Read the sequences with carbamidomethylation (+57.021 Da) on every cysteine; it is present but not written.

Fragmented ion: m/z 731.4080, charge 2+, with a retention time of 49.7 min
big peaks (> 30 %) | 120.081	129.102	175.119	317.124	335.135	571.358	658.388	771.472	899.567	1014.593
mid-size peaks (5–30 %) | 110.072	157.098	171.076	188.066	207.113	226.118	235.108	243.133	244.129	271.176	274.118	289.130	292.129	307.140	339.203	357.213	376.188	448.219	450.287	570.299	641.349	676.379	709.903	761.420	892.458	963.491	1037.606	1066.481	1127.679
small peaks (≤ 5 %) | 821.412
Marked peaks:
  120.081 imm F
  175.119 y1
  188.066 b2
  207.113 internal-SF-CO
  235.108 internal-SF
  244.129 internal-DK
  271.176 y2-NH3
  307.140 a3
  317.124 b3-H2O
  335.135 b3
  357.213 internal-LDK
  376.188 internal-FLD
  448.219 b4
  450.287 y8^2+
  571.358 y5
  658.388 y6
  771.472 y7
  899.567 y8
  1014.593 y9
  1127.679 y10
Proposed sequence: [Carbamyl]-GSFLDKISPSVLR
How sure: 99%
Close rivals: n/a
PTMs: carbamylation on the N-terminus | Monoisotopic mass: 1460.7987 Da | Error: +1.9 ppm | Taxon: Homo sapiens

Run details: The sample originates from Homo sapiens. Sample conditions: material: lung tissue; clinical group: adjacent non-tumor lung; method: label-free LC-MS/MS, Q Exactive, basic reversed-phase fractionation; fraction: bRPLC fraction 12. Proteins were proteolysed with trypsin. Fragmented using HCD.